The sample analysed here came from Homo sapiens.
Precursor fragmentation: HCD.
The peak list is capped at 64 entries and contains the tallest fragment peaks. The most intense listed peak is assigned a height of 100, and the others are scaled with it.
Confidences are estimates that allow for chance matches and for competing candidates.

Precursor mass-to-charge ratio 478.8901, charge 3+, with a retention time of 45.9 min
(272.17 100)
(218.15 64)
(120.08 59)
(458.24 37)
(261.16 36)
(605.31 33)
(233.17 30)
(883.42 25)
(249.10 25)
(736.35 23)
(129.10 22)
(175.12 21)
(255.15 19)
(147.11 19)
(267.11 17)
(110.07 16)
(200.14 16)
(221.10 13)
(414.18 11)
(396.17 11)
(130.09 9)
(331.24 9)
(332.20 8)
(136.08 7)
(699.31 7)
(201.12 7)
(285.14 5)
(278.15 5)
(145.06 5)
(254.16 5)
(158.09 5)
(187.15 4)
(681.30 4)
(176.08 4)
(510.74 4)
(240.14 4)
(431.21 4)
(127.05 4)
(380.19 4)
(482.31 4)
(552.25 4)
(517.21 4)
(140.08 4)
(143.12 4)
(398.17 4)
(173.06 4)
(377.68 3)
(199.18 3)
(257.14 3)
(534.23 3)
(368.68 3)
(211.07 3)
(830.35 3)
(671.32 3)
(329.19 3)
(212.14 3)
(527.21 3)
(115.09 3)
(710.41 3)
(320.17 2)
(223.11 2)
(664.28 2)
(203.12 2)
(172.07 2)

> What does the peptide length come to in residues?
12 residues in total.

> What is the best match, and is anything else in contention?
DGIEHFMFGEPR
ID confidence: near certain, 99%
Competing matches: none found

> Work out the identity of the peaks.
[(110.07, "immonium H"), (120.08, "immonium F"), (145.06, "a2"), (158.09, "y1-NH3"), (173.06, "b2"), (175.12, "y1"), (249.10, "internal EH-H2O"), (254.16, "y2-H2O"), (255.15, "y2-NH3"), (257.14, "internal HF-CO"), (267.11, "internal EH"), (272.17, "y2"), (285.14, "internal HF"), (368.68, "y6 2+"), (380.19, "internal IEH"), (396.17, "internal EHF-H2O"), (414.18, "internal EHF"), (458.24, "y4"), (510.74, "y8 2+"), (534.23, "b5-H2O"), (552.25, "b5"), (605.31, "y5"), (671.32, "a6"), (681.30, "b6-H2O"), (699.31, "b6"), (736.35, "y6"), (830.35, "b7"), (883.42, "y7")]

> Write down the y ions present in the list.
y1, y2, y4, y5, y6, y7 and y8.

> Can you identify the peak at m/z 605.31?
mz=605.31; ion=y5; description=the last 5 residues (FGEPR), charge 1+

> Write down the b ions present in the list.
b2, b5, b6 and b7.

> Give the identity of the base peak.
That peak, m/z 272.17, is y2: the last 2 residues (PR), charge 1+.